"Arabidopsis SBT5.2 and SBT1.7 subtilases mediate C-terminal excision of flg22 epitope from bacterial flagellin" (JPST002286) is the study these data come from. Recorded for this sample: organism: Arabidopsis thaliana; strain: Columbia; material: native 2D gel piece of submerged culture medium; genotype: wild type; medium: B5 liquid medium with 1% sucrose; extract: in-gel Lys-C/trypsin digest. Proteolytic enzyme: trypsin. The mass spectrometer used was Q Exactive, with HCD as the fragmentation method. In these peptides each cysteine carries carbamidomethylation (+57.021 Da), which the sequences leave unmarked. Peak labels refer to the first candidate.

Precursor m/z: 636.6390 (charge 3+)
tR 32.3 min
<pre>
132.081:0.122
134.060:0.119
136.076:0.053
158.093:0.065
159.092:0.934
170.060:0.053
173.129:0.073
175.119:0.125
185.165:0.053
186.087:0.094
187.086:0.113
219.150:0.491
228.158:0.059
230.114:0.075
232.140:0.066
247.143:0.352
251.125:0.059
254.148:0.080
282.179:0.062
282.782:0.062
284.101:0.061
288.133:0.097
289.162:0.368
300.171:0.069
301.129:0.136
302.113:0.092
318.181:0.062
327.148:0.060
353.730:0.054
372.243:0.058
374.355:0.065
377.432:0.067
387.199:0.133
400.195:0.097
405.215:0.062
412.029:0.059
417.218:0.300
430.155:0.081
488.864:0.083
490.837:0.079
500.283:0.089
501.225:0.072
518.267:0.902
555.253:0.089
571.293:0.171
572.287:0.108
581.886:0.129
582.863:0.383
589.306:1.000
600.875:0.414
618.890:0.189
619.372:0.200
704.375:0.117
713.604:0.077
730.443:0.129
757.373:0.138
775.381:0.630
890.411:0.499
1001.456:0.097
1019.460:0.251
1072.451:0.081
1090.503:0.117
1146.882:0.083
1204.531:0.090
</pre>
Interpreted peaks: y1 = 175.119, y2 = 232.140, y3 = 289.162, y4 = 417.218, y5 = 518.267, y6 = 589.306, y7 = 775.381, y8 = 890.411, y9 = 1019.460, y10 = 1090.503, y11 = 1204.531, b2 = 247.143, b3 = 318.181, b4 = 405.215, b6 = 704.375, y1-NH3 = 158.093, y4-NH3 = 400.195, y5-NH3^2 = 251.125, y6-H2O = 571.293, y6-NH3 = 572.287, y7-H2O = 757.373, y9-H2O^2 = 501.225, b3-H2O = 300.171, b4-H2O = 387.199, b5-H2O = 500.283, a2 = 219.150, int NA = 186.087, int TQ = 230.114, int WN = 301.129, int DW = 302.113, int NAED = 430.155, W immonium = 159.092
Putative peptide: VFASLWNAEDWATQGGR [99%]
Mass error: -0.5 ppm
Bond coverage: 14 of 16
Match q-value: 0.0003
Observed mass: 1906.895 Da
Order not fixed by the main ion series: V1-F2, L5-W6